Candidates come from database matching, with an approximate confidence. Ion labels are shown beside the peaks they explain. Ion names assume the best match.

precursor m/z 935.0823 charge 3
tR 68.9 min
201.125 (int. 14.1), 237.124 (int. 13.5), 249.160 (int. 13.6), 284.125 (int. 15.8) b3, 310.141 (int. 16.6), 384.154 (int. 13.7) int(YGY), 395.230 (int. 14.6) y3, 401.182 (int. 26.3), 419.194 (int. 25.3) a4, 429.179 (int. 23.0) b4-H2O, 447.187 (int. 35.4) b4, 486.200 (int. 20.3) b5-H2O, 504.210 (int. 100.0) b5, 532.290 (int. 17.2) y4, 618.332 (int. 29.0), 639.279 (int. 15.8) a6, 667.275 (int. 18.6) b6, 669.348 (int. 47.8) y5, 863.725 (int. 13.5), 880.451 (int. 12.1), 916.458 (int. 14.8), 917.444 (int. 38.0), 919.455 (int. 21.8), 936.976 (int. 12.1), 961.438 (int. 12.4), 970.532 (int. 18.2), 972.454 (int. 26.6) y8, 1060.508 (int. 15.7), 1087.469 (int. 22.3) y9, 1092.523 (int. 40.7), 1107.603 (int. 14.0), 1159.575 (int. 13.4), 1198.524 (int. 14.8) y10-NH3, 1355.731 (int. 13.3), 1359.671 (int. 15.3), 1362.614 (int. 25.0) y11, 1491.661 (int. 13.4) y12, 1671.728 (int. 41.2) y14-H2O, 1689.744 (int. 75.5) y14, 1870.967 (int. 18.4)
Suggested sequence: [Gln->pyro-Glu]-QATYGYYLGNPTEFQDTSDHHTFK (prob. 99%)
PTMs: cyclisation to pyroglutamate on the N-terminus
Precursor error: +1.9 ppm
Share of listed intensity explained: 59%
Bond coverage: 12 of 23

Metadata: The sample was obtained from Ovis aries. Sample details: material: primary lymphatic muscle cells (cultured); medium: DMEM high glucose with 10% fetal bovine serum; pooling: cells pooled from three sheep by leg of origin. Protease used: trypsin. The data come from Q Exactive.